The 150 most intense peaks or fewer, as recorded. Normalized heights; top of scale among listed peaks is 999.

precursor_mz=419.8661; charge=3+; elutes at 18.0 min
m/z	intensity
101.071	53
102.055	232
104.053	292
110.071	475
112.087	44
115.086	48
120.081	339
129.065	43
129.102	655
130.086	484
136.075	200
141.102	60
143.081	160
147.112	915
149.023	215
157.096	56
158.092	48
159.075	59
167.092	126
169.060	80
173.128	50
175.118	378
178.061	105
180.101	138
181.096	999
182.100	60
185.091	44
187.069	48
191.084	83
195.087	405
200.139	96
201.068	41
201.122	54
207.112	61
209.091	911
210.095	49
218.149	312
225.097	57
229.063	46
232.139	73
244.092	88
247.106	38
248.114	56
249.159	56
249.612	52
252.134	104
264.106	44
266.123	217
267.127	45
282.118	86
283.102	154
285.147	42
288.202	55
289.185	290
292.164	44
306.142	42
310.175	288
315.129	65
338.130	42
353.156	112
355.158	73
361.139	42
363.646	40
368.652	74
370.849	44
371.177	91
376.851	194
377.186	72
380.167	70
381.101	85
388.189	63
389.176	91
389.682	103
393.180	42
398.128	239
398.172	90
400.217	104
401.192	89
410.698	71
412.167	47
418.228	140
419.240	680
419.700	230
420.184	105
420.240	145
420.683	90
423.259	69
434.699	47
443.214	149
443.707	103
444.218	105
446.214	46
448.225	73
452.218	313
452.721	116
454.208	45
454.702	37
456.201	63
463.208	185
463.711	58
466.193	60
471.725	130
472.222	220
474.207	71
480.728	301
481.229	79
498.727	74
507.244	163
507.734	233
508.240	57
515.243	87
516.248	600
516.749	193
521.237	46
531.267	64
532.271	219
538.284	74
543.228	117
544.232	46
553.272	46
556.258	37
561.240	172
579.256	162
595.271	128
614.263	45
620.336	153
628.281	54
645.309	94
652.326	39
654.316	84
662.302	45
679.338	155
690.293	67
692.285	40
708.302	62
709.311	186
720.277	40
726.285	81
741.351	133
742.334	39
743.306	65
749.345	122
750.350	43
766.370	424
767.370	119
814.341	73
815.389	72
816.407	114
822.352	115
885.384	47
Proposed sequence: EPAGHSFNEAAK
Assignment confidence: 99%
Explained intensity: 54%; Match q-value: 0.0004; Precursor neutral mass: 1256.576 Da; Order not fixed by the main ion series: none
Peak labels: internal AG-28 101.071, a1 102.055, imm. H 110.071, internal AA-28 115.086, imm. F 120.081, internal AG 129.065, y1-18 129.102, y1-17 130.086, internal AA 143.081, y1 147.112, internal GH-28 167.092, internal GH 195.087, y2-18 200.139, y2-17 201.122, b2-18 209.091, b2-18 iso1 210.095, y2 218.149, internal HS 225.097, internal NE 244.092, internal GHS-18 264.106, internal AGH 266.123, internal AGH iso1 267.127, internal GHS 282.118, y3 289.185, internal NEA 315.129, internal AGHS 353.156, b4 355.158, y11(3+) 376.851, y11(3+) iso1 377.186, y4-18 400.217, b8-17(2+) 412.167, y4 418.228, y8-18(2+) 443.214, y8-17(2+) 443.707, y8(2+) 452.218, y8(2+) iso1 452.721, y9-18(2+) 471.725, b5-18 474.207, y9(2+) 480.728, y9(2+) iso1 481.229, y10-18(2+) 507.244, y10-17(2+) 507.734, y10-17(2+) iso1 508.240, y5-17 515.243, y10(2+) 516.248, y10(2+) iso1 516.749, y5 532.271, y11-17(2+) 556.258, b6-18 561.240, b6 579.256, y6 679.338, b7-18 708.302, y7-17 749.345, y7-17 iso1 750.350, y7 766.370, y7 iso1 767.370, b8-18 822.352

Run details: Taxonomy: Marchantia polymorpha. Enzymatic digestion was performed using trypsin. Peptides were fragmented with HCD and the spectra were recorded on Q Exactive Plus.